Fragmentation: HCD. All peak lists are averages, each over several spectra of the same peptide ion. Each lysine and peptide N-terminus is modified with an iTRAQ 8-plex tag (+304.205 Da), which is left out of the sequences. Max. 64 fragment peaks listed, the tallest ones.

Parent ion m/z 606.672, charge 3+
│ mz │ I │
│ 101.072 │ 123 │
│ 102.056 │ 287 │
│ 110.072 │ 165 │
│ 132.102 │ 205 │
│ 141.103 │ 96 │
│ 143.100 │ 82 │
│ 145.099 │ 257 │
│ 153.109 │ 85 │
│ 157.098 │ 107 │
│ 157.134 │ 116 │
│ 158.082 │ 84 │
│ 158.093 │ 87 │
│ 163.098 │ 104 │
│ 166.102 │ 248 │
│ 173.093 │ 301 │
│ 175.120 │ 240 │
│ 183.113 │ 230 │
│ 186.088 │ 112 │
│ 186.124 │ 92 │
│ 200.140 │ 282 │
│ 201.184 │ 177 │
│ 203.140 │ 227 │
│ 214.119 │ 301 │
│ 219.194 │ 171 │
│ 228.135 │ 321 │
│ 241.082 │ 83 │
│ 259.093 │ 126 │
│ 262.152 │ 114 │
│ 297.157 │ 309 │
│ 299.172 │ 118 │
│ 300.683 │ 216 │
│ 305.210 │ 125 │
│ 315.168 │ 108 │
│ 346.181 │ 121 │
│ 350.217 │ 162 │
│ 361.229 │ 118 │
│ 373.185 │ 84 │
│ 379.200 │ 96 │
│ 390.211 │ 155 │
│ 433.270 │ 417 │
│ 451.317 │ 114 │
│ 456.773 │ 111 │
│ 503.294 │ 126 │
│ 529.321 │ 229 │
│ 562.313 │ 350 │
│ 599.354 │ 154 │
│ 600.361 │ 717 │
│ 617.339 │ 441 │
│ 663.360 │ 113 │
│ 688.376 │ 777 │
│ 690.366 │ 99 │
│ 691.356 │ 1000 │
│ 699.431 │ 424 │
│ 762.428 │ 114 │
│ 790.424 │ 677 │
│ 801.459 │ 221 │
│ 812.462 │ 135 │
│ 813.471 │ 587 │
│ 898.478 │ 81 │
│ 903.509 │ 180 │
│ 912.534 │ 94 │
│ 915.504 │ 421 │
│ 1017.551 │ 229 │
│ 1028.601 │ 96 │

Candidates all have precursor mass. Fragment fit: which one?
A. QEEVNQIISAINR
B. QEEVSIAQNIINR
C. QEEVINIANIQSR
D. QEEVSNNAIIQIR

C, that is, QEEVINIANIQSR. Matched b and y ion counts: 6 for A, 6 for B, 15 for C and 6 for D.

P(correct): 0.99
Fragment matches: 175.120 y_1+ +R, 262.152 y_2+ +S, 390.211 y_3+ +Q, 503.294 y_4+ +I, 617.339 y_5+ +N, 688.376 y_6+ +A, 801.459 y_7+ +I, 915.504 y_8+ +N, 1028.601 y_9+ +I, 433.270 b_1+ +Q, 562.313 b_2+ +E, 691.356 b_3+ +E, 790.424 b_4+ +V, 903.509 b_5+ +I, 1017.551 b_6+ +N, 158.093 y_1-NH3+, 373.185 y_3-NH3+, 898.478 y_8-NH3+, 663.360 a_3+, 762.428 a_4+, 186.088 int(AN), 200.140 int(IN-CO), 228.135 int(IN), 241.082 int(EE-H2O), 259.093 int(EE), 299.172 int(NIA), 101.072 immonium Q, 102.056 immonium E, 305.210 intact tag